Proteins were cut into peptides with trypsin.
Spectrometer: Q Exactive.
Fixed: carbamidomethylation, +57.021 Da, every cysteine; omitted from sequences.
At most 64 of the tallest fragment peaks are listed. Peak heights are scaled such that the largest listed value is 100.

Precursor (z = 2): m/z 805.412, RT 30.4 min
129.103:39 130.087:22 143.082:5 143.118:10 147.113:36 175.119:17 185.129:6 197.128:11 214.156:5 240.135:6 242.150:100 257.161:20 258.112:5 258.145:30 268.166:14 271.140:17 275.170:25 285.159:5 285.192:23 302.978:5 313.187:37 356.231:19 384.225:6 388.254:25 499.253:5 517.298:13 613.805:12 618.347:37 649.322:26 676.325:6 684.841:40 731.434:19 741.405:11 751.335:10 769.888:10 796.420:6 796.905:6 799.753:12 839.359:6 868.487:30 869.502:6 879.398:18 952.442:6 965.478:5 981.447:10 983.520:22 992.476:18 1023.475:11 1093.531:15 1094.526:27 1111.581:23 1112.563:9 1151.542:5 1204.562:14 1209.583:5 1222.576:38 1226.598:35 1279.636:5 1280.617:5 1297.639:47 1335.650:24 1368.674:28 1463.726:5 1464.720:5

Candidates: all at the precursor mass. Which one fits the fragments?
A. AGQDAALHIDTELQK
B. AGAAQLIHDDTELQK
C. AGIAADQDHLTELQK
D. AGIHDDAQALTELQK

C: AGIAADQDHLTELQK. Matched b and y fragment ions: 12 for A, 12 for B, 26 for C and 16 for D.

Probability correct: 99%
Labelled peaks:
129.103 y1-H2O
130.087 y1-NH3
143.082 internal-AA
147.113 y1
185.129 internal-IA
214.156 a3
242.150 b3
257.161 y2-H2O
258.145 y2-NH3
275.170 y2
285.192 a4
313.187 b4
356.231 a5
384.225 b5
388.254 y3
499.253 b6
517.298 y4
613.805 y10²⁺
618.347 y5
649.322 y11²⁺
676.325 y12-NH3²⁺
684.841 y12²⁺
731.434 y6
769.888 y14²⁺
796.420 p-H2O²⁺
796.905 p-NH3²⁺
868.487 y7
879.398 b9
983.520 y8
992.476 b10
1093.531 b11
1111.581 y9
1204.562 b12-H2O
1209.583 y10-NH3
1222.576 b12
1226.598 y10
1279.636 y11-H2O
1280.617 y11-NH3
1297.639 y11
1335.650 b13
1368.674 y12
1463.726 b14
1464.720 y13-NH3